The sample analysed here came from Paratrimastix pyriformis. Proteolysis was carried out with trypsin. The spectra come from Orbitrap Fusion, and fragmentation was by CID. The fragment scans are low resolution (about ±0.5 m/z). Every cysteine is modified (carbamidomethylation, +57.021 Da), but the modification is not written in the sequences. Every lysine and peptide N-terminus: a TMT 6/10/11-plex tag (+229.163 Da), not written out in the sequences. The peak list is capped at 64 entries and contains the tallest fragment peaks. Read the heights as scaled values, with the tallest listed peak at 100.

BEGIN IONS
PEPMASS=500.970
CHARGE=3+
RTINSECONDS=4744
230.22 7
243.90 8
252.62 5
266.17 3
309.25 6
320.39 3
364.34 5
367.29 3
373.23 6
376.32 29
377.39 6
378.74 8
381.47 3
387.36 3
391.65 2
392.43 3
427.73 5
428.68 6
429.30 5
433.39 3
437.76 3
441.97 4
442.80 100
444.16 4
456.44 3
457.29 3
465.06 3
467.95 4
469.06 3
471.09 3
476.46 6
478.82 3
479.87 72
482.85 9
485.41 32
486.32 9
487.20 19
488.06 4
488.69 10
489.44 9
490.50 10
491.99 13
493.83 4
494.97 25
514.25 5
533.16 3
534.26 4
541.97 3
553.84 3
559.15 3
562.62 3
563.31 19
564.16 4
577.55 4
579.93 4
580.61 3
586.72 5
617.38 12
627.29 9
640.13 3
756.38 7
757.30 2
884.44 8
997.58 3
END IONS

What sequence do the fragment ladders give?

Precursor: m/z 500.970; charge: 3+; neutral mass: 1499.888 Da.

From a start of one proton (1.007), the b ions read from the N-terminal end:
b1 367.29: +366.28 = H with the terminal +229.16
b2 514.25: +146.96 = F
b3 627.29: +113.04 = L/I
b4 756.38: +129.09 = E
b5 884.44: +128.06 = Q
b6 997.58: +113.14 = L/I
(MH+ - H2O) less the final b ion: 485.30 = a mass that would fit K(+229.16) + Q

These steps get as far as HFLEQL[gap 485.30], leaving the gaps open. Read L as L or I.

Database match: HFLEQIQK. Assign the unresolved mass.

QK[+229.1629] accounts for the 485.30 gap (calc. 485.316).
Its calculated mass is 1499.887 Da, and the precursor gives 1499.888.

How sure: 99%
Ion assignments: 442.80 [b5 2+], 485.41 [y6-H2O 2+], 376.32 [y1], 487.20 [y2-NH3], 563.31 [b7 2+], 617.38 [y3], 490.50 [b6-H2O 2+], 627.29 [b3], 884.44 [b5], 378.74 [b4 2+], 756.38 [b4], 373.23 [y4 2+], 377.39 [y1 13C], 514.25 [b2], 488.06 [y2-NH3 13C], 367.29 [b1], 437.76 [y5 2+], 997.58 [b6], 757.30 [b4 13C]